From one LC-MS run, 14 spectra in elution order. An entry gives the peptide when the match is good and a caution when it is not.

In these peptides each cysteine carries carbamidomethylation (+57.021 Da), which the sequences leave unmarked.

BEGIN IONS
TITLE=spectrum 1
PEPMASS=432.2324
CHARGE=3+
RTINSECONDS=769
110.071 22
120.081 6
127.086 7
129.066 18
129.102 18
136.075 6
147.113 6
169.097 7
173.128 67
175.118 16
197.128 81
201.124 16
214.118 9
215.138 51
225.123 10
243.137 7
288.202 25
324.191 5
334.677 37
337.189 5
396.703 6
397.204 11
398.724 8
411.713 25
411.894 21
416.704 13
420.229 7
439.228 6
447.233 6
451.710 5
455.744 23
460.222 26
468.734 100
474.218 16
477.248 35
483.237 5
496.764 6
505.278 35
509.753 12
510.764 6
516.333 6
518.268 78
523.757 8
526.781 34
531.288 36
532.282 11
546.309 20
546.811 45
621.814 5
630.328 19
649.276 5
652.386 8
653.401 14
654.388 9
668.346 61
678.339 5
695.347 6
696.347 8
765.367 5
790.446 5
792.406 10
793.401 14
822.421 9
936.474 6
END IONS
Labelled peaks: y1 175.118, y2 288.202, y4 531.288, y5 668.346, y5++ 334.677, y6++ 420.229, y7++ 477.248, y8++ 526.781, b2 243.137, y6-NH3 822.421, y6-NH3++ 411.713, y7-NH3 936.474, y7-NH3++ 468.734, y8-NH3++ 518.268, b2-H2O 225.123, b3-H2O 324.191, a2 215.138, int(VN) 214.118, immonium H 110.071
Best hit: EIVNK(carb)HNELR (90%)
Formula: C54H91N19O18; Calculated monoisotopic mass: 1293.6789 Da; Precursor mass error: -2.8 ppm; Intensity explained: 47%

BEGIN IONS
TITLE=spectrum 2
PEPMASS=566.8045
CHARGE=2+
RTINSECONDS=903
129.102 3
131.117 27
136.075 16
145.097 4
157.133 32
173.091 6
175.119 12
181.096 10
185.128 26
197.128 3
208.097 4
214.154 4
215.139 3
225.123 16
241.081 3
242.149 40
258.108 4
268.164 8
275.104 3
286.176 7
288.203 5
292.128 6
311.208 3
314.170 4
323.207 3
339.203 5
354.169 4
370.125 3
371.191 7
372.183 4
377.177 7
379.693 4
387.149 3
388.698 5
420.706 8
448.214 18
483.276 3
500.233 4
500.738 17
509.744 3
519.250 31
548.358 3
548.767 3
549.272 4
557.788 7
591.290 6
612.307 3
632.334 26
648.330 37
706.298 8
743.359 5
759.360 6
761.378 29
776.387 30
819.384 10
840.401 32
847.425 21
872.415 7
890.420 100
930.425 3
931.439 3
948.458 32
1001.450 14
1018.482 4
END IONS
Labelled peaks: y1 175.119, y2 288.203, y6 648.330, y7 776.387, y7++ 388.698, y8 847.425, b2 185.128, b3 286.176, y7-NH3 759.360, y7-H2O++ 379.693, y9-NH3 931.439, b3-H2O 268.164, b4-H2O 339.203, a2 157.133
Best hit: ALTAQGSSELR (90%)
Formula: C46H81N15O18; Calculated monoisotopic mass: 1131.5884 Da; Precursor mass error: +5.3 ppm; Intensity explained: 26%; Protein: Ficolin-1 (FCN1, O00602); Location: 195-205; Taxon: Homo sapiens

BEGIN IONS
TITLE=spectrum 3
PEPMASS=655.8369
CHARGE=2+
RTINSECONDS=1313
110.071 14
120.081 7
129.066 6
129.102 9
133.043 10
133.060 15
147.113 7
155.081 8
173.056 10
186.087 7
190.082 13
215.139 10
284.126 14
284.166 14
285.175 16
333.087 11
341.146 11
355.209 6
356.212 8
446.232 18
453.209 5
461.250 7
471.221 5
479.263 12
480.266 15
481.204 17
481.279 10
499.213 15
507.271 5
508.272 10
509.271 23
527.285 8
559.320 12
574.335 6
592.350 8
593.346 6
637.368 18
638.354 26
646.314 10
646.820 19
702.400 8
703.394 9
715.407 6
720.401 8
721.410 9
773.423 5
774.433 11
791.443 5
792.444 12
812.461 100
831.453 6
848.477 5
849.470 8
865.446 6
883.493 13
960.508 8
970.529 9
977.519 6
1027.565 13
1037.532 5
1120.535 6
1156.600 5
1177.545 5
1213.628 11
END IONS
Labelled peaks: y4 446.232, y5 559.320, y7 715.407, y8 812.461, y9 883.493, y10 970.529, y11 1027.565, y12 1156.600, y13 1213.628, b2 155.081, b3 284.126, b4 341.146, b6 499.213, b10 865.446, b6-H2O 481.204, a6 471.221
Best hit: PGEGSAPGVLPSSR (99%)
Formula: C55H91N17O20; Calculated monoisotopic mass: 1309.6626 Da; Precursor mass error: -2.6 ppm; Intensity explained: 36%; Protein: Pleckstrin homology domain-containing family A member 2 (PLEKHA2, Q9HB19); Location: 383-396; Taxon: Homo sapiens

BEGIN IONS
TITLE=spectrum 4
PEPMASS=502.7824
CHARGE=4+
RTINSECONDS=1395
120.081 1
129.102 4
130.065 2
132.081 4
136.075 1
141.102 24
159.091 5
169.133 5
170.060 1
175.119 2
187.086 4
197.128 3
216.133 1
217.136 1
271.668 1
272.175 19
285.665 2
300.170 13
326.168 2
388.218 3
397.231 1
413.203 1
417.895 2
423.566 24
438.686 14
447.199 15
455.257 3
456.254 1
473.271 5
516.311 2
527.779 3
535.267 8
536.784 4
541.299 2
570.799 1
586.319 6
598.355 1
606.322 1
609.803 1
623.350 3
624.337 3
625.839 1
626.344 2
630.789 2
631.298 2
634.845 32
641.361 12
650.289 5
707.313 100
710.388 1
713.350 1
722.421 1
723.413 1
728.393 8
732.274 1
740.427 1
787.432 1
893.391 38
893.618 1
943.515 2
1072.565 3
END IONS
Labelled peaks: y4 388.218, y5 516.311, y7 728.393, y9 943.515, y10 1072.565, y10++ 536.784, y11++ 586.319, y12++ 634.845, y12+++ 423.566, b4 473.271, b5++ 285.665, b6 641.361, b7 740.427, y1-H2O 129.102, y7-H2O 710.388, y10-H2O++ 527.779, y12-H2O++ 625.839, b4-H2O 455.257, b6-H2O 623.350, b6-NH3 624.337, b7-H2O 722.421, int(PVE) 326.168, int(PVES) 413.203, int(PVESK) 541.299, y12-H2O++ M+1 626.344
Best hit: K(carb)SLTPAVPVESKPDKPSGK (50%); (carb)-KSLTPAVPVESKPDKPSGK (15%)
The doubt is over which residue is modified.

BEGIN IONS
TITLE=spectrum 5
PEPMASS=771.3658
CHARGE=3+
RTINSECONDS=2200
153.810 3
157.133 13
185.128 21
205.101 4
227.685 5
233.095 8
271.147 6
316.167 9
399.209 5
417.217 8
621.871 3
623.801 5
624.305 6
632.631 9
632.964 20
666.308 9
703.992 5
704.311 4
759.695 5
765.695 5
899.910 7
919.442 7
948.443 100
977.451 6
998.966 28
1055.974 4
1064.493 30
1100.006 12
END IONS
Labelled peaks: y7 919.442, y15++ 899.910, y16++ 948.443, y17++ 998.966, y17+++ 666.308, y18++ 1064.493, y19++ 1100.006, b2 185.128, b3 316.167, b4 417.217, y18-NH3++ 1055.974, b4-H2O 399.209, a2 157.133, parent-NH3+++ 765.695, int(MT-CO) 205.101, int(MT) 233.095
Best hit: LAMTPTERPHGSDICTSWPR (90%)
Formula: C98H154N30O31S2; Calculated monoisotopic mass: 2311.0838 Da; Precursor mass error: -3.5 ppm; Intensity explained: 78%; Protein: Serine/threonine-protein kinase Nek9 (NEK9, Q8TD19); Location: 682-701; Taxon: Homo sapiens

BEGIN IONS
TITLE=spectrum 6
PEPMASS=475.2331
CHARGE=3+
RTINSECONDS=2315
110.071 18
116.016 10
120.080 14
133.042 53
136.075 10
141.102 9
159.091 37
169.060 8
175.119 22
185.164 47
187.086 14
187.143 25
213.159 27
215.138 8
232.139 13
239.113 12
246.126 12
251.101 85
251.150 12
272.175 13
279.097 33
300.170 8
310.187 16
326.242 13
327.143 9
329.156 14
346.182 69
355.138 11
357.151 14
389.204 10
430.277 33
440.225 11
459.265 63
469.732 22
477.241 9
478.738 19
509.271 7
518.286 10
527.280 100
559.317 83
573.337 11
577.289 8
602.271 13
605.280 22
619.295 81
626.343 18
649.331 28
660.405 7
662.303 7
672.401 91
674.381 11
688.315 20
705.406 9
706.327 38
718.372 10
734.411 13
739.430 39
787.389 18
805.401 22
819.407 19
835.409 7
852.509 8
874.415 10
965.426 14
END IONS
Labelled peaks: y1 175.119, y2 232.139, y3 346.182, y4 459.265, y5 619.295, y7 819.407, y8++ 478.738, b2 169.060, b3 355.138, b5 605.280, b6 706.327, b7 805.401, b8 965.426, y3-NH3 329.156, y5-NH3 602.271, y8-H2O++ 469.732, b6-H2O 688.315, b7-H2O 787.389, a3 327.143, a5 577.289, immonium H 110.071, immonium C(cam) 133.042, immonium W 159.091
Best hit: (pyro)-EGWIHTVCINGR (70%)

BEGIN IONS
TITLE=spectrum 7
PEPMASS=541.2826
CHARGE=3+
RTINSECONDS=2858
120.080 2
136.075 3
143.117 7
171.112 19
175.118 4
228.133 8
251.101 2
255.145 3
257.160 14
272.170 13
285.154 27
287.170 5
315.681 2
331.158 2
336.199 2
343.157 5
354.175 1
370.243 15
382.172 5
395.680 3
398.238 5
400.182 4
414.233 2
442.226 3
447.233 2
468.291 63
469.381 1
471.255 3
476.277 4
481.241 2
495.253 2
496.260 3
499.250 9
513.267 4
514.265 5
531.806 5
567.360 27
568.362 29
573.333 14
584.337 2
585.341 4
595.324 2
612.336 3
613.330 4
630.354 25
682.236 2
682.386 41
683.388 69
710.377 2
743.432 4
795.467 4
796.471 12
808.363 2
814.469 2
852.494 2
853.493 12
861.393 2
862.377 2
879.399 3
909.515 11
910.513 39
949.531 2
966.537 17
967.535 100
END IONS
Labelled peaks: y1 175.118, y4 476.277, y5 573.333, y5++ 287.170, y6 630.354, y6++ 315.681, y7 743.432, y8 814.469, b3 447.233, b6 808.363, b7 879.399, y6-NH3 613.330, y8-H2O 796.471, b5-H2O++ 331.158, b6-H2O++ 395.680, b7-H2O 861.393, b7-NH3 862.377, immonium F 120.080
Best hit: FK(carb)QMTEAIGPSTIR (25%); (carb)-FKQMTEAIGPSTIR (15%)
The doubt is over which residue is modified.

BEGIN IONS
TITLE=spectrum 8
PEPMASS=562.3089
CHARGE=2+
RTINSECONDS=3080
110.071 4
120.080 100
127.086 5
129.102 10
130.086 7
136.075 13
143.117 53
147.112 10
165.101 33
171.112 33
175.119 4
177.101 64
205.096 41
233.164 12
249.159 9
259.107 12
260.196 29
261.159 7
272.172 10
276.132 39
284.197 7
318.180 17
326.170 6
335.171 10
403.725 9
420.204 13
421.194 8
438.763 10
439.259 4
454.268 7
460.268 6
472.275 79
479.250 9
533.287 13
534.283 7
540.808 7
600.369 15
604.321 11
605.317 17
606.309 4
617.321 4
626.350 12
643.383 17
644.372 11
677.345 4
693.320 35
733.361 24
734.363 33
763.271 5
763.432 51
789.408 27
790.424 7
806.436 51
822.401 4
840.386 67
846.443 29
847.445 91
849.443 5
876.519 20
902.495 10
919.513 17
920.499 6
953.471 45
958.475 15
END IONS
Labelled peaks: y1 147.112, y2 260.196, y4 472.275, y6 806.436, y6++ 403.725, y7 919.513, y7++ 460.268, b2 205.096, b3 318.180, y1-H2O 129.102, y1-NH3 130.086, y4-H2O 454.268, y5-NH3 626.350, y6-NH3 789.408, y7-NH3 902.495, a2 177.101, int(PDL) 326.170, immonium F 120.080, immonium Y 136.075
Best hit: GFIYK(carb)PDLK (90%)
Formula: C54H82N12O14; Calculated monoisotopic mass: 1122.6073 Da; Precursor mass error: -3.6 ppm; Intensity explained: 38%; Protein: Fibrillin-1 (FBN1, P35555); Location: 795-803; Taxon: Homo sapiens

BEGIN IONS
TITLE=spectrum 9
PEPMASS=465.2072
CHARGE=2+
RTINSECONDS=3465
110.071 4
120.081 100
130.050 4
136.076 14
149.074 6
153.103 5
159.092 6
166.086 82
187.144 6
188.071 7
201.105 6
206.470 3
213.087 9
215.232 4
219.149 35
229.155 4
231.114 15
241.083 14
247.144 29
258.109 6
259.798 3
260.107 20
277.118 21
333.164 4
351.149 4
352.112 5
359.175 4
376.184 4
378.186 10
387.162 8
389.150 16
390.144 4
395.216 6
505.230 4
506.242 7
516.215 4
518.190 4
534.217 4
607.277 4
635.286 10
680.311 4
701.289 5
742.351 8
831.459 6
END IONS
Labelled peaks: y1 166.086, b2 247.144, b3 378.186, b4 506.242, b5 635.286, y2-H2O 277.118, y4-H2O 534.217, a2 219.149, int(QE) 258.109, int(MQ) 260.107, int(VMQ) 359.175, int(MQE) 389.150, int(MQEE) 518.190, immonium F 120.081
Best hit: FVMQEEF (95%)
Formula: C43H60N8O13S; Calculated monoisotopic mass: 928.4001 Da; Precursor mass error: -0.2 ppm; Intensity explained: 66%; Protein: Protein disulfide-isomerase A3 (PDIA3, P30101); Location: 336-342; Taxon: Homo sapiens

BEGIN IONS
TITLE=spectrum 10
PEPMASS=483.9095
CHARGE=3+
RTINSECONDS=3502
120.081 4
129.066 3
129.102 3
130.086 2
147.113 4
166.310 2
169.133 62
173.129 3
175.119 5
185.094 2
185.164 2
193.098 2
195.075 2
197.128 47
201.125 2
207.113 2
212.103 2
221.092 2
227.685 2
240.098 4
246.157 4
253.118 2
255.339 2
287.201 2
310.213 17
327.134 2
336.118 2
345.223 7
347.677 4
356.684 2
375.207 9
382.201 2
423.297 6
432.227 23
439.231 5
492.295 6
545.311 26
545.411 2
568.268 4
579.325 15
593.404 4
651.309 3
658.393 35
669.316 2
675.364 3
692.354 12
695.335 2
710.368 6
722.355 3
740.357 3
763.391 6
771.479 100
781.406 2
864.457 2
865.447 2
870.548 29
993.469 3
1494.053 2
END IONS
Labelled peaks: y1 175.119, y2 246.157, y3 345.223, y4 492.295, y5 579.325, y6 710.368, y7 781.406, y9 993.469, b6 669.316, b7 740.357, y6-H2O 692.354, y7-H2O 763.391, y7-H2O++ 382.201, b2-NH3 240.098, b3-NH3 327.134, b4-H2O 439.231, b5-H2O 568.268, b6-H2O 651.309, b7-H2O 722.355, immonium F 120.081
Best hit: QQSLET(-h2o)AMSFVAR (60%); QQSLE(-h2o)TAMSFVAR (25%)
The doubt is over which residue is modified.
Protein: Collagen alpha-3(VI) chain (COL6A3, P12111); Location: 2484-2496; Taxon: Homo sapiens

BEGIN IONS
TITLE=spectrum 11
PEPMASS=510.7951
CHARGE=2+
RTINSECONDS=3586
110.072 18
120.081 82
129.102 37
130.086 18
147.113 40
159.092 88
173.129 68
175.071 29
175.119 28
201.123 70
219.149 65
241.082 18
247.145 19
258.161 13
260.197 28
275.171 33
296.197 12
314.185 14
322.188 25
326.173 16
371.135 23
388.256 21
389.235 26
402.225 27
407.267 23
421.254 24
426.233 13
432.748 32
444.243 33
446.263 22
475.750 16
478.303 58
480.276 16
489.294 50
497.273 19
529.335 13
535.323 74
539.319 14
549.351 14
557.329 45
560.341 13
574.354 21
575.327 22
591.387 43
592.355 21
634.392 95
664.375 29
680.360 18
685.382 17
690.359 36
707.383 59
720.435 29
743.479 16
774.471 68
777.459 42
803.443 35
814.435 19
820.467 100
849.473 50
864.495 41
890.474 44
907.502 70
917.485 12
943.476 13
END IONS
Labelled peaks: y1 175.119, y2 322.188, y3 421.254, y4 592.355, y5 707.383, y6 820.467, y7 907.502, b2 201.123, y4-NH3 575.327, y5-NH3 690.359, y6-NH3 803.443, y6-NH3++ 402.225, y7-NH3 890.474, b3-H2O 296.197, a2 173.129, immonium F 120.081
Best hit: LSLDK(carb)VFR (90%)
Formula: C46H77N13O13; Calculated monoisotopic mass: 1019.5764 Da; Precursor mass error: -0.7 ppm; Intensity explained: 33%; Protein: Stomatin-like protein 2, mitochondrial (STOML2, Q9UJZ1); Location: 141-148; Taxon: Homo sapiens

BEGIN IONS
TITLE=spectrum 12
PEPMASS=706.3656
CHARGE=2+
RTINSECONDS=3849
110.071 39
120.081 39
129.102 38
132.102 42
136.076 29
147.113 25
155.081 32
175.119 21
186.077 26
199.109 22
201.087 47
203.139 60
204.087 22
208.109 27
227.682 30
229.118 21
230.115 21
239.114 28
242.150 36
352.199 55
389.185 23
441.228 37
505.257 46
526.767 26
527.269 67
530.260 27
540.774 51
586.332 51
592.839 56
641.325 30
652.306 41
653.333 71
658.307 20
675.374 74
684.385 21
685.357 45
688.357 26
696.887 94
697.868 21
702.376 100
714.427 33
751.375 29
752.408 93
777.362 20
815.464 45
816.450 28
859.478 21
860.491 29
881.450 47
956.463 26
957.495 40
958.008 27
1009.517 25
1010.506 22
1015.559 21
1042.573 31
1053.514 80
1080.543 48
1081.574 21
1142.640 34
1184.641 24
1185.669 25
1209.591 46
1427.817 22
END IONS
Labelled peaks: y1 132.102, y2 203.139, b2 239.114, b3 352.199, b6 653.333, b7 752.408, b8 881.450, b8++ 441.228, b9 1009.517, b9++ 505.257, b10 1080.543, b10++ 540.774, b11 1209.591, int(PGFVE) 530.260, immonium H 110.071, immonium F 120.081
Best hit: THLPGFVEQAEAL (99%)
Formula: C64H98N16O20; Calculated monoisotopic mass: 1410.7143 Da; Precursor mass error: +1.6 ppm; Intensity explained: 31%; Protein: Peroxiredoxin-5, mitochondrial (PRDX5, P30044); Location: 103-115; Taxon: Homo sapiens

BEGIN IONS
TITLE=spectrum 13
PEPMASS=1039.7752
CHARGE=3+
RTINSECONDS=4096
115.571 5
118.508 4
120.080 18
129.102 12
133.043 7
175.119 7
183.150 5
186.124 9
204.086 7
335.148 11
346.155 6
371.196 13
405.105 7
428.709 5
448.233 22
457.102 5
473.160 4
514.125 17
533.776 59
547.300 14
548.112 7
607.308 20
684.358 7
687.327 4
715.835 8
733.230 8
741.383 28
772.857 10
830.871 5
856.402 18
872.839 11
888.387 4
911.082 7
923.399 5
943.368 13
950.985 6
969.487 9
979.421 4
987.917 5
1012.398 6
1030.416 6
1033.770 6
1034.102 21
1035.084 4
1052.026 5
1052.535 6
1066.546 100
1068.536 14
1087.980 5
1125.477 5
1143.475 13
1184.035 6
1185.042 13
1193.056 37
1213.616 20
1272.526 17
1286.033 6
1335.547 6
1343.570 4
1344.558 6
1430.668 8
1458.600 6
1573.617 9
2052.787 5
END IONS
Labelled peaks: nothing assigned
Best hit: unknown

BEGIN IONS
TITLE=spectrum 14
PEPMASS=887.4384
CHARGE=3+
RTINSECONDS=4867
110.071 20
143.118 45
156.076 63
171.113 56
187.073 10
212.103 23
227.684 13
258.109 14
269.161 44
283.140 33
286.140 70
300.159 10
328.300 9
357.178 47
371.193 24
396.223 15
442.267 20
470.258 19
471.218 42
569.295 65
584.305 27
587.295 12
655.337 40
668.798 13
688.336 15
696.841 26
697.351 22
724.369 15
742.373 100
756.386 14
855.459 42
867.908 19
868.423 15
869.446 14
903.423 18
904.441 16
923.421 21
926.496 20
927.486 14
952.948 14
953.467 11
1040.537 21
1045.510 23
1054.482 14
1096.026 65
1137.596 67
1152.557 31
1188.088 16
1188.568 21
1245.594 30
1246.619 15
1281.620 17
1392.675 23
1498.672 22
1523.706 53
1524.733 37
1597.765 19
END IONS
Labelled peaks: y1 156.076, y2 269.161, y4 471.218, y5 584.305, y6 655.337, y7 742.373, y10 1040.537, y11 1137.596, y11++ 569.295, y14 1498.672, y15 1597.765, y18++ 952.948, y20++ 1045.510, y21++ 1096.026, y22++ 1152.557, y23++ 1188.088, y24++ 1245.594, b2 171.113, b3 286.140, b4 357.178, b5 470.258, b8 756.386, b9 855.459, b10 926.496, b14 1392.675, b14++ 696.841, b15 1523.706, b17++ 867.908, b18++ 903.423, y7-H2O 724.369, b14-NH3++ 688.336, a2 143.118, a5 442.267, int(PN) 212.103, int(ADA) 258.109, int(PNA) 283.140, int(ADAL) 371.193, int(PNAL) 396.223, immonium H 110.071
Best hit: VADALTNAVAHVDDMPNALSALSDLH (99%)
Formula: C113H182N32O40S; Calculated monoisotopic mass: 2659.2912 Da; Precursor mass error: +0.8 ppm; Intensity explained: 82%; Protein: Hemoglobin subunit alpha (HBA1, P69905); Location: 63-88; Taxon: Homo sapiens

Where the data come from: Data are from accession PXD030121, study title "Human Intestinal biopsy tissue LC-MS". Biological source: Homo sapiens. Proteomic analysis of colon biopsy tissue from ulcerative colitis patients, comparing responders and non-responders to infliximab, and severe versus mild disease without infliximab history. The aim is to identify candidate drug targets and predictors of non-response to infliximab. Sample details: material: colon biopsy tissue; clinical group: severe ulcerative colitis; treatment: none (no infliximab history). Enzyme: trypsin. The instrument in this experiment was Orbitrap Exploris 480; ions were fragmented by HCD.